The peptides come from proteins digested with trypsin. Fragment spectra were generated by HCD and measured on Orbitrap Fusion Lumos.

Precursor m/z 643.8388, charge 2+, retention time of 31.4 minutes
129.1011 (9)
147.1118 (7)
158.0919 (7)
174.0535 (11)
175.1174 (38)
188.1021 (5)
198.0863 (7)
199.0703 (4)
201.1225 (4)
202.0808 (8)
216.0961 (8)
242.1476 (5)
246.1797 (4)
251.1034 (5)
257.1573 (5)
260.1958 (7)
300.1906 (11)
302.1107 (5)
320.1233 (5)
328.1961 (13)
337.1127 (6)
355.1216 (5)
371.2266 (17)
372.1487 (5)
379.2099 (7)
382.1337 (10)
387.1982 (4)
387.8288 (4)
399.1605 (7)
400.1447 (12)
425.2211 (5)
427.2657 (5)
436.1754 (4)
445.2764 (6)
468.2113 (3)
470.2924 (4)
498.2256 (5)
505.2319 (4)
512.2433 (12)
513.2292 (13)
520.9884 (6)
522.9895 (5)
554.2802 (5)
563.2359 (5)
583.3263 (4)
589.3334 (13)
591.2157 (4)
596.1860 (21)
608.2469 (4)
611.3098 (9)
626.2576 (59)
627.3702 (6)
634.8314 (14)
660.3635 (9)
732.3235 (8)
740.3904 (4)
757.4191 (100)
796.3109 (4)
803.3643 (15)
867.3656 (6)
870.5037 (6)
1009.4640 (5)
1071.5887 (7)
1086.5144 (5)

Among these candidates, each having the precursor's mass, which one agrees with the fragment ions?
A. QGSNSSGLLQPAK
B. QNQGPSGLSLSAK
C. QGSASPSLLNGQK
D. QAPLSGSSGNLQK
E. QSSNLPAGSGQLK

E, sequence QSSNLPAGSGQLK.

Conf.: 0.99
Peak identities: 147.1118 -> y(1), 260.1958 -> y(2), 445.2764 -> y(4), 589.3334 -> y(6), 660.3635 -> y(7), 757.4191 -> y(8), 379.2099 -> y(8)++, 870.5037 -> y(9), 1071.5887 -> y(11), 216.0961 -> b(2), 129.1011 -> y(1)-H2O, 371.2266 -> y(3)-NH3, 427.2657 -> y(4)-H2O, 740.3904 -> y(8)-NH3, 198.0863 -> b(2)-H2O, 199.0703 -> b(2)-NH3, 399.1605 -> b(4)-H2O, 400.1447 -> b(4)-NH3, 512.2433 -> b(5)-H2O, 513.2292 -> b(5)-NH3, 1009.4640 -> b(11)-H2O, 188.1021 -> a(2), 634.8314 -> p-H2O++, 202.0808 -> internal SN, 242.1476 -> internal QL, 498.2256 -> internal PAGSGQ